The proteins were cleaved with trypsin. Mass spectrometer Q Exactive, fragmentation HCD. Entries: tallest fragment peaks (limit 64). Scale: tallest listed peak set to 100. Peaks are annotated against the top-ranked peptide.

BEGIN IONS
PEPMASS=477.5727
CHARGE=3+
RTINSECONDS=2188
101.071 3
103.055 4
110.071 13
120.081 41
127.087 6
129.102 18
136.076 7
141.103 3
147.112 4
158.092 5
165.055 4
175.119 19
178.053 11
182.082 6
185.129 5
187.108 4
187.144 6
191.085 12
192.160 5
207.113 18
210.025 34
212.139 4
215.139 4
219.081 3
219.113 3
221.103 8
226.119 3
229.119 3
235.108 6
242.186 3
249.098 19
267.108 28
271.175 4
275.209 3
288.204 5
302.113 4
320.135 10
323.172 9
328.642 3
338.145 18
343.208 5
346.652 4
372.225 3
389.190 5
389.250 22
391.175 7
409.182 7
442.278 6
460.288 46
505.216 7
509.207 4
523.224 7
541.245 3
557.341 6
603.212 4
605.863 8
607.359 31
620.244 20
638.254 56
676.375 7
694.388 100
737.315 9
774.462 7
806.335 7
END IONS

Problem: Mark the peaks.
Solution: {"y1": 175.119, "y2": 288.204, "y3": 389.250, "y4": 460.288, "y5": 607.359, "y6": 694.388, "b2": 267.108, "b3": 338.145, "b4": 409.182, "b5": 523.224, "b6": 638.254, "b7": 737.315, "y1-17": 158.092, "y2-17": 271.175, "y3-17": 372.225, "y4-18": 442.278, "y6-18": 676.375, "b2-18": 249.098, "b3-18": 320.135, "b4-18": 391.175, "b5-18": 505.216, "b6-18": 620.244, "b8-18": 806.335, "internal VS": 187.108, "internal TI-28": 187.144, "internal SF-28": 207.113, "internal TI": 215.139, "internal FA": 219.113, "internal SF": 235.108, "immonium H": 110.071, "immonium F": 120.081}

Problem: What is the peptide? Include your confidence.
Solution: EHAANDVSFATIR [secure, 99%]

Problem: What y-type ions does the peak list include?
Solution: y1, y2, y3, y4, y5 and y6.

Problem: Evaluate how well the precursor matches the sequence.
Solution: Theory gives m/z 477.5723; the error is then +0.9 ppm.